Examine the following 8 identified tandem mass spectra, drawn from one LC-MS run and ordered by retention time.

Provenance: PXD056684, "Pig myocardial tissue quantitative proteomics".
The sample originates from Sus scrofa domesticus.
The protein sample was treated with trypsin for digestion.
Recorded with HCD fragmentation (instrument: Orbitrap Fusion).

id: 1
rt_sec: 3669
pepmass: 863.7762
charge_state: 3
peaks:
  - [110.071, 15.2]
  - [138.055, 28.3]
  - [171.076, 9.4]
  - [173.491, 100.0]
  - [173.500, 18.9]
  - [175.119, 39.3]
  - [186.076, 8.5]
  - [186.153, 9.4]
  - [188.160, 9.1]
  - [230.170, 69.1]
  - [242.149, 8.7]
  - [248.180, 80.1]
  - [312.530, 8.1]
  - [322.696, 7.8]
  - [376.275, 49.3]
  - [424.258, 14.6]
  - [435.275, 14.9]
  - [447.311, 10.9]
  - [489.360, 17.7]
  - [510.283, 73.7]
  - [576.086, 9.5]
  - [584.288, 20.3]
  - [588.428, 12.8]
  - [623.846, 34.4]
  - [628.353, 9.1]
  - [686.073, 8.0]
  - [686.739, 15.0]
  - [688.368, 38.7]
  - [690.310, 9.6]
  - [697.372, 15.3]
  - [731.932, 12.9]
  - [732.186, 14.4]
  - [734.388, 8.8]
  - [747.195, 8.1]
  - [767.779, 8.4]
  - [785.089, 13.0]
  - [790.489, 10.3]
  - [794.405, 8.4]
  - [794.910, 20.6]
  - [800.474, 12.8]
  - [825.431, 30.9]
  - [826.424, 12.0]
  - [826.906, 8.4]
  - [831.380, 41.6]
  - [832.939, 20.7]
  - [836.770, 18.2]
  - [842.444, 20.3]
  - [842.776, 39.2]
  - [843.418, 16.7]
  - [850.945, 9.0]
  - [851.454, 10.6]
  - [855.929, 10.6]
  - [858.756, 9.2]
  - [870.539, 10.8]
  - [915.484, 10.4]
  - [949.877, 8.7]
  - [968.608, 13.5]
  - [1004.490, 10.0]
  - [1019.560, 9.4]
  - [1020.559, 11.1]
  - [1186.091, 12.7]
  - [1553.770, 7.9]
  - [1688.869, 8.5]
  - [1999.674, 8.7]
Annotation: 510.283 [b5²⁺]; 230.170 [tag ion]; 175.119 [y1]; 842.776 [p-CH4SO³⁺ M+1]; 688.368 [b8²⁺]; 623.846 [b7²⁺]; 825.431 [y7]; 584.288 [y5]; 842.444 [p-CH4SO³⁺]; 697.372 [y6]; 110.071 [imm(H)]; 424.258 [b3²⁺]; 1020.559 [b5 M+1]; 1019.560 [b5]
Hits:
1. [TMT6plex]-K[TMT6plex]MEGDLNEM[Oxidation]EIQLSHANR (prob. 0.90)
Chemical formula: C102[13C]8H183N29[15N]2O36S2; Calculated mass: 2588.3093 Da; Order not fixed by the main ion series: K1-E3, G4-D5, L6-N7, M9-I11, S14-N17

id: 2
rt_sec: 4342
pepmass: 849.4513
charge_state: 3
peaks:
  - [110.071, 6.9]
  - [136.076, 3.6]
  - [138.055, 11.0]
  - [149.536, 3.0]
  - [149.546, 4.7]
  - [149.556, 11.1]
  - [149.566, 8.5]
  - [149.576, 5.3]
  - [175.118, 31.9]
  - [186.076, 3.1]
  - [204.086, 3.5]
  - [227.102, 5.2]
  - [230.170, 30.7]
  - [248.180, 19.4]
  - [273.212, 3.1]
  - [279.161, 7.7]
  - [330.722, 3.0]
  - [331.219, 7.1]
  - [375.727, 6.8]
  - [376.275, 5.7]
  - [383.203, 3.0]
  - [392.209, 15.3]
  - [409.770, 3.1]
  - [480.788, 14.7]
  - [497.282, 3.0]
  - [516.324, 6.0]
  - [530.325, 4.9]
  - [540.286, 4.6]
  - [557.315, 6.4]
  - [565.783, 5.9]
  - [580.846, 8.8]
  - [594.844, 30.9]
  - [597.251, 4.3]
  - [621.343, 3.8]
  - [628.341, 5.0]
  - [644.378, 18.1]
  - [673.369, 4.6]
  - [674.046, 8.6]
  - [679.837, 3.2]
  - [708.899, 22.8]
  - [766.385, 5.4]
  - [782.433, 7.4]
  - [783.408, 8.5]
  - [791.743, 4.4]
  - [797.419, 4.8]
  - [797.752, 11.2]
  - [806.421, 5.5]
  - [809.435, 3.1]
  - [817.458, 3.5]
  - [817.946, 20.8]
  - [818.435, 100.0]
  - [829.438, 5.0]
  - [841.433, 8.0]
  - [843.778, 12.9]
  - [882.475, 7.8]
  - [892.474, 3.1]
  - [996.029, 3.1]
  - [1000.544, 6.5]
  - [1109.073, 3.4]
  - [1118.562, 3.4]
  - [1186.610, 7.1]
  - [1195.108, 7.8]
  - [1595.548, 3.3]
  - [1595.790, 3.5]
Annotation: 175.118 [y1]; 594.844 [b6²⁺]; 230.170 [tag ion]; 708.899 [b8²⁺]; 817.946 [b10²⁺]; 644.378 [b7²⁺]; 392.209 [y6²⁺]; 480.788 [b4²⁺]; 843.778 [p-NH3³⁺]; 783.408 [y6]; 882.475 [b11²⁺]; 279.161 [y4²⁺]; 782.433 [b9²⁺]; 331.219 [y2]; 1186.610 [b16²⁺]; 557.315 [y4]; 565.783 [y9²⁺]; 766.385 [y6-NH3]; 227.102 [internal-EP]; 530.325 [b5²⁺]; 540.286 [y4-NH3]; 679.837 [y11²⁺]; 809.435 [b10-NH3²⁺]; 383.203 [y6-H2O²⁺]
Hits:
1. [TMT6plex]-C[Carbamidomethyl]K[TMT6plex]VNVEVEFAEPEPERR (prob. 0.99)
Chemical formula: C105[13C]8H182N28[15N]2O34S; Calculated mass: 2545.3365 Da; Order not fixed by the main ion series: C1-N4, P12-E13, P14-E15

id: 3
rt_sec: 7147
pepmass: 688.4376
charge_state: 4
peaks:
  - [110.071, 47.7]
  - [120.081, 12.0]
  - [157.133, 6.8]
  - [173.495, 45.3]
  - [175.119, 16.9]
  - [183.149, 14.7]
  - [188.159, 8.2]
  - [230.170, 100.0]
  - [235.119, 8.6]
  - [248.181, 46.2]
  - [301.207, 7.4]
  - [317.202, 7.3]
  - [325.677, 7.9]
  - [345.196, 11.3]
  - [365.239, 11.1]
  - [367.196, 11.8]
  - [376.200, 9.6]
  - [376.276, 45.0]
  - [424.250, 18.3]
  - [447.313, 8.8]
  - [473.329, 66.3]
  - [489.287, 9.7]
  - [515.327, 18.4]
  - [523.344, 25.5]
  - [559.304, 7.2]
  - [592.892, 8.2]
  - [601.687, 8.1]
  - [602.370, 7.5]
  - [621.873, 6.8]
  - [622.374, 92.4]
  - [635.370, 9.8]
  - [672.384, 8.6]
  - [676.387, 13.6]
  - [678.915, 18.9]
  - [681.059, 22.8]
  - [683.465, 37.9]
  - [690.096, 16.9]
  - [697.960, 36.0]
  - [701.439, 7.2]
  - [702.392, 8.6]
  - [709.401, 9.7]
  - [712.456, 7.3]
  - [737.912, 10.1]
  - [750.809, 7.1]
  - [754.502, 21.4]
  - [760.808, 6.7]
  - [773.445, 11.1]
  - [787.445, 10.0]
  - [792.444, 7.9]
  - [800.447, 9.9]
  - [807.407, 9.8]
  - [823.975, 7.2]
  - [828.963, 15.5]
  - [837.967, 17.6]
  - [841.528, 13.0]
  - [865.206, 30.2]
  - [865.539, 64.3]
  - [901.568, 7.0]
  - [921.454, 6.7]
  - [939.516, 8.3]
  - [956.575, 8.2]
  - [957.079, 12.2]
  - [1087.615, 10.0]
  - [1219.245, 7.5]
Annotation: 230.170 [tag ion]; 622.374 [b8²⁺]; 473.329 [y2]; 376.276 [y1]; 683.465 [y4]; 697.960 [y9²⁺]; 754.502 [y10²⁺]; 678.915 [b9²⁺]; 515.327 [b6²⁺]; 690.096 [b14³⁺]; 672.384 [b5]; 592.892 [y7²⁺]; 301.207 [b1]; 712.456 [internal-PISGK[TMT6plex]]; 559.304 [b4]
Hits:
1. [TMT6plex]-AGSNLK[TMT6plex]VDIPISGK[TMT6plex]PLPK[TMT6plex] (prob. 0.99)
Chemical formula: C115[13C]16H224N26[15N]4O32; Calculated mass: 2749.7241 Da; Order not fixed by the main ion series: G2-N4, V7-D8, P10-I11, S12-K14, P15-L16

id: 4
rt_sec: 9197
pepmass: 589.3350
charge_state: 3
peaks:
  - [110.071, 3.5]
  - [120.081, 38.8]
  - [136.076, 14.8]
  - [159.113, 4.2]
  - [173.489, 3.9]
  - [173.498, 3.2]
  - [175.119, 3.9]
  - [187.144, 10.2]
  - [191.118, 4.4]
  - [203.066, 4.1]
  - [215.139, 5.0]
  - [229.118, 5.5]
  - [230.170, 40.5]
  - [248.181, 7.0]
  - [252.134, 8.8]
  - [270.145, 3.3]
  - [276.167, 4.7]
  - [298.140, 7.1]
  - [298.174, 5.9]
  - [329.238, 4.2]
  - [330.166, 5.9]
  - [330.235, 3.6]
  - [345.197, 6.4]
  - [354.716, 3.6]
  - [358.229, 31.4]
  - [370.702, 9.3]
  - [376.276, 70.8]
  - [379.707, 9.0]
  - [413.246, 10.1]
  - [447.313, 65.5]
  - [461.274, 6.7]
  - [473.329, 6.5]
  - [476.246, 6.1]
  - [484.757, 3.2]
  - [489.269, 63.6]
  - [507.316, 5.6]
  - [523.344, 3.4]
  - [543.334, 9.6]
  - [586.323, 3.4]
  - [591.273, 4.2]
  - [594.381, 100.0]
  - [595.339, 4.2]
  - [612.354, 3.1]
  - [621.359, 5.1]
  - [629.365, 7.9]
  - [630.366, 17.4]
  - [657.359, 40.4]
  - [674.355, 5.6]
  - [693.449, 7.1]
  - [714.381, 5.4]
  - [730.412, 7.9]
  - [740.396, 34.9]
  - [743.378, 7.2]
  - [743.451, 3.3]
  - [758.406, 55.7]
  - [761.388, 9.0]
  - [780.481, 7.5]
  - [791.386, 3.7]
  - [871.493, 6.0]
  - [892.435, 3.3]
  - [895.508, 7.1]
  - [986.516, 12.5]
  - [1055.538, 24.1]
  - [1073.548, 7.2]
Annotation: 594.381 [y3]; 376.276 [y1]; 447.313 [y2]; 489.269 [b2]; 758.406 [b5]; 230.170 [tag ion]; 657.359 [b4]; 120.081 [imm(F)]; 740.396 [b5-H2O]; 358.229 [b1]; 1055.538 [b8-H2O]; 630.366 [y10-H2O²⁺]; 986.516 [b7]; 187.144 [internal-TI-CO]; 252.134 [internal-PAT-H2O]; 629.365 [a4]; 730.412 [a5]; 780.481 [y5]; 1073.548 [b8]; 693.449 [y4]; 895.508 [y6]; 461.274 [a2]; 871.493 [b6]; 330.166 [internal-TID]; 229.118 [internal-ID]; 215.139 [internal-TI]; 203.066 [internal-DS]; 330.235 [a1]; 586.323 [b3]; 270.145 [internal-PAT]
Hits:
1. [TMT6plex]-QMPATIDSVFAK[TMT6plex] (prob. 0.99)
Chemical formula: C74[13C]8H134N16[15N]2O22S; Calculated mass: 1764.9850 Da; Order not fixed by the main ion series: none

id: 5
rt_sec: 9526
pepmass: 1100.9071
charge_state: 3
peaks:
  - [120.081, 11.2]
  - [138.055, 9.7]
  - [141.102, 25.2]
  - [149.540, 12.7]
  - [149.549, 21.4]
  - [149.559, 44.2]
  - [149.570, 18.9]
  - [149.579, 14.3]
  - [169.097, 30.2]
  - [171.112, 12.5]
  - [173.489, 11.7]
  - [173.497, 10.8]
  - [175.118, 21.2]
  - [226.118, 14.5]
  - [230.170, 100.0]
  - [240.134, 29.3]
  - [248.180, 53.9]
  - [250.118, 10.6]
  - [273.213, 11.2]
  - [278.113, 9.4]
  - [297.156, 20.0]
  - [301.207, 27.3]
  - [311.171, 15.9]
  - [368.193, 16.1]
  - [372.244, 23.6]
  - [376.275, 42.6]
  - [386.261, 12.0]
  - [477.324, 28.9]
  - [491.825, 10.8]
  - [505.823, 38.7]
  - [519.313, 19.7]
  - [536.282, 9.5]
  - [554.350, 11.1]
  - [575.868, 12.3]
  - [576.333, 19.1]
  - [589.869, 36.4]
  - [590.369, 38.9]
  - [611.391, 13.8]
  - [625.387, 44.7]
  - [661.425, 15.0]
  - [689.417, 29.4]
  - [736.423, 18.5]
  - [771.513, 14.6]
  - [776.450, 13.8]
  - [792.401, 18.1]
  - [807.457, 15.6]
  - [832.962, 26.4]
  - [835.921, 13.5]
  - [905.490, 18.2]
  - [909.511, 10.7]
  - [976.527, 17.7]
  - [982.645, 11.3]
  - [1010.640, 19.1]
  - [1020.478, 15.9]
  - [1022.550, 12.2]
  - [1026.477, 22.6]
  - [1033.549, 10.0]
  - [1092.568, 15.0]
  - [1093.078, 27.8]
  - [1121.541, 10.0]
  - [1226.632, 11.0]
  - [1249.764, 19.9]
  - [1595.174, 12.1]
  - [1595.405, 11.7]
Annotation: 230.170 [tag ion]; 625.387 [b9²⁺]; 590.369 [b8²⁺ M+1]; 505.823 [b6²⁺]; 589.869 [b8²⁺]; 240.134 [internal-PAA]; 1026.477 [y19²⁺]; 175.118 [y1]; 1249.764 [b9]; 1010.640 [b6]; 311.171 [internal-AAPA]; 1020.478 [y9]; 771.513 [b3]; 386.261 [b3²⁺]; 982.645 [a6]; 120.081 [imm(F)]; 554.350 [b7²⁺]
Hits:
1. [TMT6plex]-SPK[TMT6plex]PAAPAAPPFSSSC[Carbamidomethyl]GVLGTGLC[Carbamidomethyl]ELDR (prob. 0.90)
Chemical formula: C138[13C]8H236N36[15N]2O44S2; Calculated mass: 3299.7048 Da; Order not fixed by the main ion series: S1-K3, P4-A6, P10-L19, G20-D27
Further peaks fit a co-eluting peptide: [TMT6plex]-AAFGLSEAGFNTAC[Carbamidomethyl]VTK[TMT6plex] [z=2] - 372.244 [b2]; 376.275 [y1]; 477.324 [y2]; 519.313 [b3]; 576.333 [b4]; 689.417 [b5]; 736.423 [y4]; 776.450 [b6]; 807.457 [y5]; 905.490 [b7]; 976.527 [b8]; 1022.550 [y7]; 1033.549 [b9]; 1226.632 [y9]

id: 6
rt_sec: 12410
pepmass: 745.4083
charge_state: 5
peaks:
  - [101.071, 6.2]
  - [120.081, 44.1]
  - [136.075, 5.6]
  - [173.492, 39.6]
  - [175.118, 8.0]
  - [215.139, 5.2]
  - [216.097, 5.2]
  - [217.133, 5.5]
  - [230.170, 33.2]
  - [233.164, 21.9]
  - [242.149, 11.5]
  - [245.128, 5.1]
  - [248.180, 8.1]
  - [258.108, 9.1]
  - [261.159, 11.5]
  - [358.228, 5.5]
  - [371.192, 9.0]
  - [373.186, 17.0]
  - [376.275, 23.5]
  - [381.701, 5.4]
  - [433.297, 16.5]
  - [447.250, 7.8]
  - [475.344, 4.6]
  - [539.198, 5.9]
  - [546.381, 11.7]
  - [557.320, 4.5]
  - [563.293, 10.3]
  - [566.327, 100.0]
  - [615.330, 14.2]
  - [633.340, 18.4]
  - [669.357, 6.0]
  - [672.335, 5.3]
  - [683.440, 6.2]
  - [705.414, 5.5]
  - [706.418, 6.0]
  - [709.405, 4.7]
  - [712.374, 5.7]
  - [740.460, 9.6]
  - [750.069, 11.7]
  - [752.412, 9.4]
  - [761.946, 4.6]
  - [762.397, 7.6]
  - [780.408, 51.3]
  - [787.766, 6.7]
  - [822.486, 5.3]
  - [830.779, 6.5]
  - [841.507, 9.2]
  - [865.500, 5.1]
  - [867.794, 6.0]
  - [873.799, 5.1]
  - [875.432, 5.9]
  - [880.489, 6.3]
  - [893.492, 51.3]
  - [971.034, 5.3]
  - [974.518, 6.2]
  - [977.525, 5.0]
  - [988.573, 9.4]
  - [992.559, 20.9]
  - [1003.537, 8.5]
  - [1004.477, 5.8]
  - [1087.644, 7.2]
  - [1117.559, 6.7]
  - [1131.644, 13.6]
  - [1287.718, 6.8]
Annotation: 566.327 [y8²⁺]; 780.408 [b5]; 893.492 [b6]; 120.081 [imm(F)]; 230.170 [tag ion]; 233.164 [internal-FL-CO]; 992.559 [b7]; 633.340 [b4]; 615.330 [b4-H2O]; 1131.644 [y8]; 750.069 [y16³⁺]; 261.159 [internal-FL]; 242.149 [internal-LQ]; 563.293 [y5]; 752.412 [a5]; 258.108 [internal-QE]; 371.192 [internal-LQE]; 1003.537 [y14²⁺]; 175.118 [y1]; 762.397 [b5-H2O]; 787.766 [y17³⁺]; 830.779 [y18³⁺]; 101.071 [imm(Q)]; 669.357 [y14³⁺]; 712.374 [y15³⁺]; 358.228 [b1]; 865.500 [a6]; 557.320 [y8-H2O²⁺]
Hits:
1. [TMT6plex]-QSTSFLVLQEILESEEK[TMT6plex]GDPNK[TMT6plex]PSGFR (prob. 0.99)
Chemical formula: C157[13C]12H271N38[15N]3O52; Calculated mass: 3722.0135 Da; Order not fixed by the main ion series: S2-S4, L8-Q9, S14-D19, P20-K22, P23-F26

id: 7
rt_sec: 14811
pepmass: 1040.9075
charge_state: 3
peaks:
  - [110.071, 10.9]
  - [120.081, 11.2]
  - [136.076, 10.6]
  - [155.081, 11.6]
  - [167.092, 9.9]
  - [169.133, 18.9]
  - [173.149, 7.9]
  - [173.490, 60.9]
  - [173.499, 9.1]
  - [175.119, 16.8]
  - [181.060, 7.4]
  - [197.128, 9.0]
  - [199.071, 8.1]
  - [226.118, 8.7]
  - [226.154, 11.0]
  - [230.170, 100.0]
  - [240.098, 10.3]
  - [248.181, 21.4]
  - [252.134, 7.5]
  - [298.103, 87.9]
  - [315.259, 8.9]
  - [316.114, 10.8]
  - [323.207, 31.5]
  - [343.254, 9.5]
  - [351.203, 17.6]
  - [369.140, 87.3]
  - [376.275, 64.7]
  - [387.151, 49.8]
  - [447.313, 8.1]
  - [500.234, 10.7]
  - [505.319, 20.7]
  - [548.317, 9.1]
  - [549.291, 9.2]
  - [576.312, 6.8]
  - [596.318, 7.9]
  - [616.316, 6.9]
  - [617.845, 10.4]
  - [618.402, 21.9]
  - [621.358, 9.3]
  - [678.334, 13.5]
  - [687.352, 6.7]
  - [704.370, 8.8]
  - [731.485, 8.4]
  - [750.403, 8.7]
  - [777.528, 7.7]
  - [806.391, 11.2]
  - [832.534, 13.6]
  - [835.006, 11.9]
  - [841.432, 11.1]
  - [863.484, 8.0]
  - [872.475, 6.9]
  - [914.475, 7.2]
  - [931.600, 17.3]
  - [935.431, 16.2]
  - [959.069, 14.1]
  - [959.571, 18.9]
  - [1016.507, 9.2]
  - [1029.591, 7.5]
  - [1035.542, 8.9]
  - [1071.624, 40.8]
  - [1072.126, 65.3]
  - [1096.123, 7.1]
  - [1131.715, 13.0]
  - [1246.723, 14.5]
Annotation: 230.170 [tag ion]; 298.103 [b3-H2O]; 369.140 [b4-H2O]; 1072.126 [y20²⁺ M+1]; 376.275 [y1]; 387.151 [b4]; 1071.624 [y20²⁺]; 618.402 [y3]; 505.319 [y2]; 959.571 [y17²⁺ M+1]; 169.133 [internal-PV-CO]; 351.203 [internal-PGPV]; 931.600 [y6]; 1246.723 [y24²⁺]; 959.069 [y17²⁺]; 832.534 [y5]; 1131.715 [y8]; 155.081 [internal-PG]; 110.071 [imm(H)]; 316.114 [b3]; 500.234 [b5]; 197.128 [internal-PV]; 226.118 [internal-PGA]; 731.485 [y4]; 252.134 [internal-PGP]
Hits:
1. [Acetyl]-GESALEPGPVPGAPAGGPVHAVTVVTLLEK[TMT6plex] (prob. 0.90)
Chemical formula: C138[13C]4H231N34[15N]O43; Calculated mass: 3119.7070 Da; Order not fixed by the main ion series: G1-S3, P7-V10, P11-A13, P14-V22, T23-V24

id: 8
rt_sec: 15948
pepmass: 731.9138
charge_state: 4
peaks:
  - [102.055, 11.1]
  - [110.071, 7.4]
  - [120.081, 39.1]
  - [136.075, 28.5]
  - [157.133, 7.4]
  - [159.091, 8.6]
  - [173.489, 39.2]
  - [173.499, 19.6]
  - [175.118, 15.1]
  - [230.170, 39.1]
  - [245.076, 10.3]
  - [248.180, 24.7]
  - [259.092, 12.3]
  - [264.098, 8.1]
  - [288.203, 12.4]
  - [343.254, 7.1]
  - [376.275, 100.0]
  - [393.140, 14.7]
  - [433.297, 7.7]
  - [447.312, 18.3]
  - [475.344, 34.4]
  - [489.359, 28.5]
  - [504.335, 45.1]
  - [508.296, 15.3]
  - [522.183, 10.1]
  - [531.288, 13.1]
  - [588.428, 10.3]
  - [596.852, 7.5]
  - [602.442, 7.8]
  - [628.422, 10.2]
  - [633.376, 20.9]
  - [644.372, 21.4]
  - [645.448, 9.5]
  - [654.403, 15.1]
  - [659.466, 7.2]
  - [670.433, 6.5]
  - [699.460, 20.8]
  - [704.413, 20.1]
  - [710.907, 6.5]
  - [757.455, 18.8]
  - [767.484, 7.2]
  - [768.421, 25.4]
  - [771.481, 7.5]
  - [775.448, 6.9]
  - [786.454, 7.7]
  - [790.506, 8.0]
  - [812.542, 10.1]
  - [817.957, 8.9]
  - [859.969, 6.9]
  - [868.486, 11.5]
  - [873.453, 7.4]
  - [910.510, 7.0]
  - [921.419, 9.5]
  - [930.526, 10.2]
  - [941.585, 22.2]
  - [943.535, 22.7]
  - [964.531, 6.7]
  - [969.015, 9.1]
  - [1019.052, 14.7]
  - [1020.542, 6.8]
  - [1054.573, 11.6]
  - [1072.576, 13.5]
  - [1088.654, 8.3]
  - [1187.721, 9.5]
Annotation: 376.275 [y1]; 504.335 [y3]; 120.081 [imm(F)]; 230.170 [tag ion]; 941.585 [b7]; 633.376 [y4]; 699.460 [b5]; 704.413 [y5]; 447.312 [y2]; 1019.052 [b17²⁺]; 1054.573 [b18²⁺]; 868.486 [b14²⁺]; 102.055 [imm(E)]; 628.422 [b4]; 812.542 [b6]; 1187.721 [b9]; 159.091 [imm(W)]; 1088.654 [b8]; 110.071 [imm(H)]; 343.254 [b1]; 775.448 [b13²⁺]
Hits:
1. [TMT6plex]-ILTAALEFVPAHGWTAEAIAEGAK[TMT6plex] (prob. 0.99)
Chemical formula: C130[13C]8H216N30[15N]2O37; Calculated mass: 2923.6213 Da; Order not fixed by the main ion series: L2-A4, P10-G13, T15-E17